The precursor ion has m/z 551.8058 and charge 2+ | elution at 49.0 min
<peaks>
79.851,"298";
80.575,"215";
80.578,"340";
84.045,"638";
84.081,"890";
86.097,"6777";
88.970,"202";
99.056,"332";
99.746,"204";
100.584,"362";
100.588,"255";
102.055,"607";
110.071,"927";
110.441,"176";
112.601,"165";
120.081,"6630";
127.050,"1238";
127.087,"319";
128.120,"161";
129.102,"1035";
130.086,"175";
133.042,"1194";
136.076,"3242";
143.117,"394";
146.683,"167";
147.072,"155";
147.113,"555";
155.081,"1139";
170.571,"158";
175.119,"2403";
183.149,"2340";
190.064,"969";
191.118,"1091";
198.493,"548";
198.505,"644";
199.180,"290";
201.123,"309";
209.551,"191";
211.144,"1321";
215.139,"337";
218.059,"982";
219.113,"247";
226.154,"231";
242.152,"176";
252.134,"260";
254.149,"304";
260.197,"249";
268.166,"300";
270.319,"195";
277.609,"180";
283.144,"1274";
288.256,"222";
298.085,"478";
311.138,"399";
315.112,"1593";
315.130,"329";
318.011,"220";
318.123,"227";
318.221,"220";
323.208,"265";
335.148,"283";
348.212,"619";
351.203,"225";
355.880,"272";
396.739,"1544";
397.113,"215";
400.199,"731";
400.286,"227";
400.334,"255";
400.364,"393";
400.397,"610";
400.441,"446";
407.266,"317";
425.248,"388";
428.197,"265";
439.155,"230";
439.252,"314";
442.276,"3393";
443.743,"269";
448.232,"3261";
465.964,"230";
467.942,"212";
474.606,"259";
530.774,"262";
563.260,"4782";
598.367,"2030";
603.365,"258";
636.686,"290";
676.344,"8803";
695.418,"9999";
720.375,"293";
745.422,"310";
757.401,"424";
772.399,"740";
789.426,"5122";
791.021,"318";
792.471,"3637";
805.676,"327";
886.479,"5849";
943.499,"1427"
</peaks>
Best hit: FYPPGVPAVR
Confidence in the match: good
PTMs: none; Molecular formula: C54H79N13O12; Monoisotopic mass: 1101.5971 Da; Precursor error: -0.1 ppm; Intensity explained: 34%; Bond coverage: 5 of 9; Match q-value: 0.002; Order not fixed by the main ion series: F1-Y2, G5-V6, P7-V9
What each peak is: imm(F) = 120.081 | imm(Y) = 136.076 | y_1 = 175.119 | internal PPG = 252.134 | internal PGV = 254.149 | internal VPA = 268.166 | a_2 = 283.144 | b_2 = 311.138 | y_7(2+) = 348.212 | internal PPGV = 351.203 | y_8(2+) = 396.739 | y_4-17 = 425.248 | y_4 = 442.276 | y_6 = 598.367 | y_7 = 695.418 | y_8 = 792.471
Looks chimeric with: C[+57.0215]GPLIDLC[+57.0215]R [z=2] - b_2 = 218.059 | b_3 = 315.112 | y_2 = 335.148 | b_4 = 428.197 | y_3 = 448.232 | y_4 = 563.260 | y_5 = 676.344 | y_6 = 789.426 | y_7 = 886.479 | y_8 = 943.499

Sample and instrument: Organism of origin: Schistosoma mansoni. Sample conditions: material: esophageal fragment of adult worm; time: adult, 45 days after mouse infection. Enzyme used for proteolysis: trypsin. Instrument for these spectra: Q Exactive HF.